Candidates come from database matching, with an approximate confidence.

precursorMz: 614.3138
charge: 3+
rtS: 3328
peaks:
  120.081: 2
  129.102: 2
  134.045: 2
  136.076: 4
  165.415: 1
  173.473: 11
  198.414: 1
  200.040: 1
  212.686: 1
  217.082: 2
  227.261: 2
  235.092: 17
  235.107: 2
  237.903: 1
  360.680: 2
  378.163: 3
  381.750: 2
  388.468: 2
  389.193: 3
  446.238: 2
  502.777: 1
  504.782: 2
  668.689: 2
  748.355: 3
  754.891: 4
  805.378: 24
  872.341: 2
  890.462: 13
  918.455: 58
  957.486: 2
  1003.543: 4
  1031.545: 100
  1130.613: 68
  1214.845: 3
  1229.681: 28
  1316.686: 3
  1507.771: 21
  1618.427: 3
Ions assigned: [(134.045, "y(1) +D"), (235.092, "y(2) +T"), (748.355, "b(6)"), (805.378, "b(7) +G"), (918.455, "b(8) +I"), (1031.545, "b(9) +I"), (1130.613, "b(10) +V"), (1229.681, "b(11) +V"), (1507.771, "b(13) +YD"), (217.082, "y(2)-H2O"), (890.462, "a(8)"), (1003.543, "a(9)"), (136.076, "imm Y")]
Assignment: YYRGAHGIIVVYDVTD (0.99)
Modified residues: none
Molecular formula: C85H125N21O25
Mass error: +2.2 ppm
Share of listed intensity explained: 85%
Precursor neutral mass: 1839.920 Da

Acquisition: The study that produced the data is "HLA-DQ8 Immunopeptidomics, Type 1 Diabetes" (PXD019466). This one is from Homo sapiens. Experimental condition: material: B lymphoblastoid cells (EBV-transformed), HLA-DQ8 immunopurified peptides; extract: anti-HLA-DQ immunoaffinity, acid elution. Protease: none. What were the spectra measured on? Orbitrap Fusion.